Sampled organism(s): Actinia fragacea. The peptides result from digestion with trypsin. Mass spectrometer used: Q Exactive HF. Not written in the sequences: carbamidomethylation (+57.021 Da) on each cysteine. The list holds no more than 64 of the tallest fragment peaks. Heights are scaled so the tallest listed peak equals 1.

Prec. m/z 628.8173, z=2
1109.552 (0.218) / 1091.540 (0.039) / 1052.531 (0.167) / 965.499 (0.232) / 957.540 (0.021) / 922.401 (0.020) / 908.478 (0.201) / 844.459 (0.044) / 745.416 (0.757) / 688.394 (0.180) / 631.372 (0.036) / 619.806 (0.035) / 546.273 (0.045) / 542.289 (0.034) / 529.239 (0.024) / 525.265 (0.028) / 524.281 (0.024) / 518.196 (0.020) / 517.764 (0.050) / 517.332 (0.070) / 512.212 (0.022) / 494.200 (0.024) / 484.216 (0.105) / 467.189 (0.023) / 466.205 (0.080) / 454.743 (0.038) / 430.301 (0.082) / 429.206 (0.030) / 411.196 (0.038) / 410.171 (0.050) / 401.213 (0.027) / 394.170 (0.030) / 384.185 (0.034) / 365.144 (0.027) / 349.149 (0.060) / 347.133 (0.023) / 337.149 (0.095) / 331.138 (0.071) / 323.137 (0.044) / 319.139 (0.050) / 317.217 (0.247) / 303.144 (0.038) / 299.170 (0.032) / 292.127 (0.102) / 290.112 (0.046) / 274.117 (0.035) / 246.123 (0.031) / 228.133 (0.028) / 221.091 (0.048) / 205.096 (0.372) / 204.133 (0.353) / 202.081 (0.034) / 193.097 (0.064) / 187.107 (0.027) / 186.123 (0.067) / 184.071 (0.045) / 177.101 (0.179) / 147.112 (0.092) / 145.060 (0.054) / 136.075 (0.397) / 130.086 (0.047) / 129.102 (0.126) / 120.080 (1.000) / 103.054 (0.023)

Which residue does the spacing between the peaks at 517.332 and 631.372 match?
The gap comes to 114.040. The residue that fits is asparagine (N), residue mass 114.043.

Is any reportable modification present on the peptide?
None.

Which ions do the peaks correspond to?
y1 +K = 147.11, y2 +G = 204.13, y3 +L = 317.22, y4 +L = 430.30, y5 +S = 517.33, y6 +N = 631.37, y7 +G = 688.39, y8 +G = 745.42, y9 +Y = 908.48, y9 2+ = 454.74, y10 +G = 965.50, y11 +S = 1052.53, y12 +G = 1109.55, b2 +FG = 205.10, b3 +S = 292.13, b4 +G = 349.15, b5 +Y = 512.21, y1-H2O = 129.10, y1-NH3 = 130.09, y2-H2O = 186.12, y2-NH3 = 187.11, y11-H2O 2+ = 517.76, y12-H2O = 1091.54, y12-H2O 2+ = 546.27, b3-H2O = 274.12, b4-H2O = 331.14, b5-H2O = 494.20, b10-H2O = 922.40, a2 = 177.10, a5 = 484.22, precursor-H2O 2+ = 619.81, int GS = 145.06, int NS-H2O = 184.07, int GY-CO = 193.10, int NS = 202.08, int GY = 221.09, int GSGY = 365.14, imm. F = 120.08, imm. Y = 136.08

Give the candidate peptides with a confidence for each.
FGSGYGGNSLLGK (0.99)